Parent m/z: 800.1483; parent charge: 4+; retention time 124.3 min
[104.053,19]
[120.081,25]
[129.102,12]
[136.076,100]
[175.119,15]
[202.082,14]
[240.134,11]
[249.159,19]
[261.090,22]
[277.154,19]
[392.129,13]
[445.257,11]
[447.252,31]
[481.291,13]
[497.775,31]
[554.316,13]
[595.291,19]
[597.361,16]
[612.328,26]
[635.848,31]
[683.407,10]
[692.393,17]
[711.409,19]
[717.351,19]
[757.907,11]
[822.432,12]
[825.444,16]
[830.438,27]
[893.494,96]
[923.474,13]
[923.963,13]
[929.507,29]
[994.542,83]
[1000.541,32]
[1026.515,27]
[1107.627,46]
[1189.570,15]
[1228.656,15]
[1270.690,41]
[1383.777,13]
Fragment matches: y1 = 175.119 | y4 = 445.257 | y8 = 893.494 | y8++ = 447.252 | y9 = 994.542 | y9++ = 497.775 | y10 = 1107.627 | y10++ = 554.316 | y11 = 1270.690 | y11++ = 635.848 | y12 = 1383.777 | y12++ = 692.393 | y13++ = 757.907 | y14++ = 822.432 | y16++ = 923.474 | b5 = 481.291 | b6 = 612.328 | b8 = 825.444 | b10 = 1026.515 | b11 = 1189.570 | b11++ = 595.291 | int NS = 202.082 | int LY-CO = 249.159 | int ME = 261.090 | int LY = 277.154 | int MEM = 392.129 | immonium M = 104.053 | immonium Y = 136.076
Call: GRGPIMVNSNYYAMEMLYITPTHIQAAR
Reliability: very strong, 99%
PTMs: none
Elemental formula: C141H221N39O40S3
Error: +0.6 ppm
Bond coverage: 15 of 27
Protein's organism: Mus musculus
Order not fixed by the main ion series: G1-I5, V7-N8, S9-N10, A13-M14, P21-I24, Q25-A27

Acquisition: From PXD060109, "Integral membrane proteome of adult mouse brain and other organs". The biological material was derived from Mus musculus. Experimental condition: genotype: wild type; material: kidney; extract: integral membrane fraction (carbonate-extracted); time: adult. Proteolytic enzyme: trypsin.